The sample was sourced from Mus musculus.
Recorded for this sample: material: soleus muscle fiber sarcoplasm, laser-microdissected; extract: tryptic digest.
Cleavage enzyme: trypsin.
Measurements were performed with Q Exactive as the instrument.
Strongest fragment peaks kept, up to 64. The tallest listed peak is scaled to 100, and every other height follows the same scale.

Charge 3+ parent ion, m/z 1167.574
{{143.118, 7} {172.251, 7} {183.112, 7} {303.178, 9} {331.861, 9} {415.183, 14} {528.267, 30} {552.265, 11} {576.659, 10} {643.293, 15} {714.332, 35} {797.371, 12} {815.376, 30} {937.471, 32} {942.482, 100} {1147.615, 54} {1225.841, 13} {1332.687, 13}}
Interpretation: [+57.0215]-IDEIDATSVTISWEPPELDGGAPLSGYVVEQR (40%)
Precursor neutral mass: 3499.700 Da
Ion assignments: {"303.18": "y(2)", "937.47": "y(8)", "1147.62": "y(10)", "1332.69": "y(13)", "942.48": "y(18)(2+)", "415.18": "b(3)", "528.27": "b(4)", "643.29": "b(5)", "714.33": "b(6)", "815.38": "b(7)", "797.37": "b(7)-H2O", "143.12": "a(1)", "552.27": "int. PPELD"}